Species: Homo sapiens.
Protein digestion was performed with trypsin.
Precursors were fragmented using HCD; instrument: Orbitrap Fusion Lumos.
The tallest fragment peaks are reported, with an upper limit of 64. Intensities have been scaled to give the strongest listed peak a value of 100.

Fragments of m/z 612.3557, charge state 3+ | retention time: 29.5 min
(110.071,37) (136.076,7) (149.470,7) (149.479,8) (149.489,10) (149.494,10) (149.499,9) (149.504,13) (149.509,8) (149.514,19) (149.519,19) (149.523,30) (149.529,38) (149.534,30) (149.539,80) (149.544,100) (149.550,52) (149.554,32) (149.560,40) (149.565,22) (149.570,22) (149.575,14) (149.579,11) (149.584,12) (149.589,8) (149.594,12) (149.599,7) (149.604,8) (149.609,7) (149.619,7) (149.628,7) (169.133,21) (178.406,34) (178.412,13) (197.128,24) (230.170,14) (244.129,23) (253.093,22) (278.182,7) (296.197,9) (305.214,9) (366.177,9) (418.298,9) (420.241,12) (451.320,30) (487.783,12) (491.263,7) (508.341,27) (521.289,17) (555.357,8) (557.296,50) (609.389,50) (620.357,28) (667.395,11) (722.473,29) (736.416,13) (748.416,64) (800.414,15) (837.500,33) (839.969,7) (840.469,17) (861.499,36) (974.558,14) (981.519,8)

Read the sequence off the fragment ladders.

In neutral form, the 3+ precursor at m/z 612.3557 has a mass of 1834.045 Da.

y ladder from the C-terminus, baseline water + proton = 19.018:
y1 451.320: +432.302 = K(+304.21)
y2 508.341: +57.021 = G
y3 609.389: +101.048 = T
y4 722.473: +113.084 = L/I
y5 837.500: +115.027 = D
y6 974.558: +137.058 = H
Going from the last y ion to the whole peptide (MH+): 860.49 = a gap, left open

b series, read from the N-terminus, starting from a proton (1.007):
b1 420.241: +419.234 = D with the terminal +304.21
b2 521.289: +101.048 = T
b3 620.357: +99.068 = V
b4 748.416: +128.059 = Q
b5 861.499: +113.083 = L/I

It matches [+304.2071]-DTVQIHDITGK[+304.2071], which is 1834.045 Da by calculation. These steps cannot tell L from I.

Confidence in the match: confident
Identified fragments:
imm H	110.071
y3-H2O²⁺	296.197
whole tag	305.214
int. IHD	366.177
b1	420.241
y1	451.320
y6²⁺	487.783
y2	508.341
b2	521.289
b7²⁺	557.296
y3	609.389
b3	620.357
y4	722.473
b4	748.416
y5	837.500
b5	861.499
y6	974.558